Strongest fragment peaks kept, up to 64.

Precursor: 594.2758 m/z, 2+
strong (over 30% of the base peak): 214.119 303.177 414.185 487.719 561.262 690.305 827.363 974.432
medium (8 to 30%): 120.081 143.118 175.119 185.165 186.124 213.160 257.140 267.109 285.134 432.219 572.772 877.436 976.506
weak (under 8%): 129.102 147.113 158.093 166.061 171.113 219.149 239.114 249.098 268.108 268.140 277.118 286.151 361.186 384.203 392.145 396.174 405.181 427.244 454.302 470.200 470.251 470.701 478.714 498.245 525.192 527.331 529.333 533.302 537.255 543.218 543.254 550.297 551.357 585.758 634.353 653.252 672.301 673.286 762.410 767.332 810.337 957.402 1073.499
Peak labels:
175.119  y1 +R
303.177  y2 +Q
432.219  y3 +E
561.262  y4 +E
690.305  y5 +E
827.363  y6 +H
414.185  y6^2
974.432  y7 +F
487.719  y7^2
1073.499  y8 +V
537.255  y8^2
214.119  b2 +[Carbamyl]-AV
361.186  b3 +F
498.245  b4 +H
158.093  y1-NH3
286.151  y2-NH3
543.254  y4-H2O
672.301  y5-H2O
810.337  y6-NH3
405.181  y6-H2O^2
957.402  y7-NH3
478.714  y7-H2O^2
186.124  a2
470.251  a4
585.758  parent-NH3^2
239.114  internal HE-CO
249.098  internal HE-H2O
257.140  internal FH-CO
267.109  internal HE
285.134  internal FH
384.203  internal VFH
525.192  internal HEEE
543.218  internal FHEE
120.081  F immonium
Peptide call: [Carbamyl]-AVFHEEEQR
Match confidence: 0.99
Formula: C50H74N16O18
Error: +0.3 ppm
Source protein: AP-3 complex subunit delta-1 (AP3D1, O14617)
Location: 643-651
Residues whose order the peaks leave open: none

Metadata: The sample was sourced from Homo sapiens. Conditions of this sample: clinical group: histologically normal; time: adult; material: CD4+ T cells; extract: basic reversed-phase peptide fractionation; method: basic reversed-phase fractionation, LTQ Orbitrap Elite; fraction: 08. The enzyme used for digestion was trypsin. Fragmented by HCD.